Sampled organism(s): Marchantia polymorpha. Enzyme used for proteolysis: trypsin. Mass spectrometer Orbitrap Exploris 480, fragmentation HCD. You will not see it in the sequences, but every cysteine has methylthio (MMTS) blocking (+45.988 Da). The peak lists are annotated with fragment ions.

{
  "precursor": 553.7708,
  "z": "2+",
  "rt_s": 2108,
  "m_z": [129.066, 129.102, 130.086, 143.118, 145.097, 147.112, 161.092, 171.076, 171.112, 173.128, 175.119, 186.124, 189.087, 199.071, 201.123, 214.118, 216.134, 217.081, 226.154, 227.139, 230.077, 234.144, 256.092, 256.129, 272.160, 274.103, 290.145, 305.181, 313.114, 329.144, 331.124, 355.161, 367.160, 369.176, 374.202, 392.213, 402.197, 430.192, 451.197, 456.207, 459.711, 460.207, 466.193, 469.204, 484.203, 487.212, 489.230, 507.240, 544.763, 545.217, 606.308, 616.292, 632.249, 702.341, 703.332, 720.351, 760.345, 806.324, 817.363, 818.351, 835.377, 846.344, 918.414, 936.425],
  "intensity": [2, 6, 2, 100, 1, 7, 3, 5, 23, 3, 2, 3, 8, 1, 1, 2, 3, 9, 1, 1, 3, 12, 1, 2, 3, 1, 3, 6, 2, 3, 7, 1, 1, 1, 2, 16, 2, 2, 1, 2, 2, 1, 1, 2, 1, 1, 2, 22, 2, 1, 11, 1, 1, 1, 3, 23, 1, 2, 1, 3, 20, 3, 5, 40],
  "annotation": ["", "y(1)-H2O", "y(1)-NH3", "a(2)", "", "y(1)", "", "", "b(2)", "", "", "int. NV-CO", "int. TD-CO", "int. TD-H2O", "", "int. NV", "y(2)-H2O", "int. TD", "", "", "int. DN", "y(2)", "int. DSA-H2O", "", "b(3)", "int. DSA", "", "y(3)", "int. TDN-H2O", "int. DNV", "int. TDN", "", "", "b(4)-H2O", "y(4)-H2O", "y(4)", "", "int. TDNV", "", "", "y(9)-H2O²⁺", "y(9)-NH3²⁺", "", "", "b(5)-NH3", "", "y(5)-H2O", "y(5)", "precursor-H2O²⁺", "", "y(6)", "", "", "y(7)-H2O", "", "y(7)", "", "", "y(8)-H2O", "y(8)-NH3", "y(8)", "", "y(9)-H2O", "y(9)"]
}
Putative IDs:
  GITDNVDSASK, firm, 99%
Calculated monoisotopic mass: 1105.5251 Da
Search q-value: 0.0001
Protein match: Rhodanese domain-containing protein (AXG93_4295s1340, A0A176WAV0)
Residues: 386-396
Species: Marchantia polymorpha
Observed mass: 1105.527 Da
Residues whose order the peaks leave open: G1-I2